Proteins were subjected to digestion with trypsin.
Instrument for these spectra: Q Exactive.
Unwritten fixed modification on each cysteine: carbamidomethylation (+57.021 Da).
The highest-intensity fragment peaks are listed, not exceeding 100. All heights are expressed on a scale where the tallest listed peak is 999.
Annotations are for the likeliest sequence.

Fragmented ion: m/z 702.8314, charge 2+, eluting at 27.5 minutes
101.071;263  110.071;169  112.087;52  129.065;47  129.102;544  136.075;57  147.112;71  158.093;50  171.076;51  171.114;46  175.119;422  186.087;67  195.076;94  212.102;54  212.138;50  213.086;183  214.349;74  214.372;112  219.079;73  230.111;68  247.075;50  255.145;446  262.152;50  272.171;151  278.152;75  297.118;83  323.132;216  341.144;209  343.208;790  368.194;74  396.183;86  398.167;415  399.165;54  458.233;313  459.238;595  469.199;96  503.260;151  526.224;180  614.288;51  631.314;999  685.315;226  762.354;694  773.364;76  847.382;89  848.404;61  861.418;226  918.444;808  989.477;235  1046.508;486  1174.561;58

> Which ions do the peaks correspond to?
y1+ +R at 175.119 | y2+ +S at 262.152 | y6+ at 631.314 | y7+ +M at 762.354 | y8+ +V at 861.418 | y9+ +G at 918.444 | y10+ +A at 989.477 | y11+ +G at 1046.508 | y12+ +Q at 1174.561 | y1-NH3+ at 158.093 | y6-NH3+ at 614.288 | b2-H2O+ at 213.086 | b3-H2O+ at 341.144 | b4-H2O+ at 398.167 | b5-H2O+ at 469.199 | b6-H2O+ at 526.224 | int GA at 129.065 | int QG at 186.087 | int PN at 212.102 | int TQ at 230.111 | immonium Q at 101.071 | immonium R-NH3 at 112.087

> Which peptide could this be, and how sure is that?
ETQGAGVMPNGTSR (secure)

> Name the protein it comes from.
S-(hydroxymethyl)glutathione dehydrogenase (DPMN_032745, A0A9D4M778), residues 118 to 131.

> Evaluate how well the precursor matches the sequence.
Error in ppm: +1.4 (calculated m/z 702.8304).

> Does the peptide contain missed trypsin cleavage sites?
No site was missed.